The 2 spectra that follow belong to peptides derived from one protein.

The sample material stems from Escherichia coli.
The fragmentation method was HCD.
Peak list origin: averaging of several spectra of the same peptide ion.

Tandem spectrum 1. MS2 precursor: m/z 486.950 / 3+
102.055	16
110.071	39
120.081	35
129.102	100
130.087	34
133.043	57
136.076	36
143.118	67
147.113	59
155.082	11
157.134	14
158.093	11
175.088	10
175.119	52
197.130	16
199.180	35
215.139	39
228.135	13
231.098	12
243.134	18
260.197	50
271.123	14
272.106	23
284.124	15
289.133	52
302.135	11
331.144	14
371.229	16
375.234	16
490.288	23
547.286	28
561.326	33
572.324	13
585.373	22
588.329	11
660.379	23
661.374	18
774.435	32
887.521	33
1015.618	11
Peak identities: y1+ = 147.11; y2+ = 260.20; y4+ = 490.29; y5+ = 561.33; y7+ = 774.44; y8+ = 887.52; y9+ = 1015.62; y10++ = 588.33; b5+ = 572.32; y1-H2O+ = 129.10; y1-NH3+ = 130.09; y3-H2O+ = 371.23; a2+ = 143.12; internal ATE-H2O = 284.12; internal ATE = 302.14; internal GIC(cam) = 331.14; imm. E = 102.06; imm. C(cam) = 133.04
First choice: LGIC(cam)KINVATELK (prob. 99%)

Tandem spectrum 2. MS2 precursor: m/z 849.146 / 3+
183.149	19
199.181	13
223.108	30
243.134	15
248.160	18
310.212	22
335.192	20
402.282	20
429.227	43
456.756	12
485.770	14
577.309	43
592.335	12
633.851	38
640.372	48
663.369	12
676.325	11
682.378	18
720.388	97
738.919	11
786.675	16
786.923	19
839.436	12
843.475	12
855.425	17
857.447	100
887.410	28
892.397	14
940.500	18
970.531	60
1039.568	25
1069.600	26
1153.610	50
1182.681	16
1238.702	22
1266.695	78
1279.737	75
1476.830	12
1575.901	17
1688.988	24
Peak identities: y2+ = 248.16; y3+ = 335.19; y6+ = 592.34; y7+ = 663.37; y8+ = 720.39; y9+ = 857.45; y9++ = 429.23; y10+ = 970.53; y10++ = 485.77; y11+ = 1069.60; y12+ = 1182.68; y13+ = 1279.74; y13++ = 640.37; b2+ = 243.13; b7+ = 940.50; b8+ = 1039.57; b9+ = 1153.61; b9++ = 577.31; b10+ = 1266.70; b10++ = 633.85; b11++ = 682.38; b12+ = 1476.83; b12++ = 738.92; b13+ = 1575.90; b14+ = 1688.99; y9-H2O+ = 839.44; a10+ = 1238.70; p-NH3+++ = 843.48; internal PLV = 310.21
First choice: LENIRQWVNLPLVLHGASGLSTK (prob. 99%)

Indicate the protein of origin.
D-tagatose-1,6-bisphosphate aldolase subunit GatY (gatY, P0C8J6).

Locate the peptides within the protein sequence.
LENIRQWVNLPLVLHGASGLSTK (194-216), LGICKINVATELK (224-236).

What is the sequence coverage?
The coverage comes to 36 of 284 residues, or 13%.